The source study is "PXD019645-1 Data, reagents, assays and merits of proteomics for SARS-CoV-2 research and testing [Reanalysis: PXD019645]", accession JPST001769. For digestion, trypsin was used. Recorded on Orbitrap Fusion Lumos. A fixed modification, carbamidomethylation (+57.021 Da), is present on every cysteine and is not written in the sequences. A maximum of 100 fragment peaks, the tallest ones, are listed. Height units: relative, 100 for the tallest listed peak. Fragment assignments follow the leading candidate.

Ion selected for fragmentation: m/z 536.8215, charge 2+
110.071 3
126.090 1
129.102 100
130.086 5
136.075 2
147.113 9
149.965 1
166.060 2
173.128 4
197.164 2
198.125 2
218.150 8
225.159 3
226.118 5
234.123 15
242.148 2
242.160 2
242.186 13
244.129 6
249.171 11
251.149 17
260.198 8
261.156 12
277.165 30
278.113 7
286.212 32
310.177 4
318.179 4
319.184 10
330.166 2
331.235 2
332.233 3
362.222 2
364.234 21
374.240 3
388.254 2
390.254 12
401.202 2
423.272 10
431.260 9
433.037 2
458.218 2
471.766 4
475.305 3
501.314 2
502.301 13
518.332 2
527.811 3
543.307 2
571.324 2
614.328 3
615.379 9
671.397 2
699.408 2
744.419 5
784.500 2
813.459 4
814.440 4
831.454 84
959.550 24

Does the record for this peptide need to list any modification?
No modifications to list.

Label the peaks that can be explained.
y1: 147.11
y2: 261.16
y3: 374.24
y4: 431.26
y5: 502.30
y6: 615.38
y7: 744.42
y8: 831.45
y9: 959.55
b2: 242.19
b7: 699.41
y1-H2O: 129.10
y1-NH3: 130.09
y2-NH3: 244.13
y8-NH3: 814.44
y9-NH3 2+: 471.77
b2-NH3: 225.16
prec-H2O 2+: 527.81
internal LAG: 242.15
internal SEL: 330.17
internal SELA: 401.20

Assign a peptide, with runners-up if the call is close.
LKSELAGLNK
Probability: 0.99

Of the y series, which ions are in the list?
y1, y2, y3, y4, y5, y6, y7, y8 and y9.

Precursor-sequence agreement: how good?
Computed m/z 536.8217, giving -0.3 ppm error.

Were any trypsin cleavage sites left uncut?
1; cleavage was missed after K2.